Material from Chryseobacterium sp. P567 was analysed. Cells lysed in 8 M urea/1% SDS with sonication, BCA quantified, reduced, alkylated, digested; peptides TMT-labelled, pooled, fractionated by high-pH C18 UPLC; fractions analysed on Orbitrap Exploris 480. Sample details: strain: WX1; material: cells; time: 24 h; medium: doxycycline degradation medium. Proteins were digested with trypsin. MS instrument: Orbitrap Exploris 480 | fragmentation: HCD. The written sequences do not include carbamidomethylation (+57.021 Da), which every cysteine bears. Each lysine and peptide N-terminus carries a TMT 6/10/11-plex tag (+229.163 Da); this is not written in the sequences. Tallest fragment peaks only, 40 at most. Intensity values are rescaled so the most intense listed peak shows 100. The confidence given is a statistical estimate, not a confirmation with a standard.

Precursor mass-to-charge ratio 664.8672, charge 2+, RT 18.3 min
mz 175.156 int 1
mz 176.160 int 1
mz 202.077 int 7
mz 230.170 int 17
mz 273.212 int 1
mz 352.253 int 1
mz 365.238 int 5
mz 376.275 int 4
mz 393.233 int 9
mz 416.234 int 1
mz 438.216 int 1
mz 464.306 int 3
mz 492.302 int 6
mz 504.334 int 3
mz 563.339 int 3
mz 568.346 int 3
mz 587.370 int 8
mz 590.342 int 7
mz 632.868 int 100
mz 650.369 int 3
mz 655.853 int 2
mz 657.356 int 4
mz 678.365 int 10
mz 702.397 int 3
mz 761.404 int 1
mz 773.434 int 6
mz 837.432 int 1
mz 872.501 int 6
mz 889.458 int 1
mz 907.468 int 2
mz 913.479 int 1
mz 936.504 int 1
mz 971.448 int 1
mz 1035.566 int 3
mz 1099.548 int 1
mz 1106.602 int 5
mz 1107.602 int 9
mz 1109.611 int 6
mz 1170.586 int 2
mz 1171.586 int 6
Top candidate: YVADM(ox)QK
Reliability: high
Alternatives: none in contention
Modified residues: oxidation on M5
Chemical formula: C53[13C]8H99N11[15N]2O17S
Backbone bonds with an ion: 6 of 6
Neutral mass: 1327.720 Da
Order not shown by the fragments: none
Marked peaks: 632.868 is precursor-CH4SO++; 230.170 is whole tag; 678.365 is b4; 393.233 is b1; 587.370 is y3-CH4SO; 773.434 is y5-CH4SO; 492.302 is b2; 872.501 is y6-CH4SO; 365.238 is a1; 376.275 is y1; 650.369 is a4; 464.306 is a2; 702.397 is y4-CH4SO; 563.339 is b3; 504.334 is y2; 761.404 is b5-CH4SO; 936.504 is y6; 837.432 is y5; 889.458 is b6-CH4SO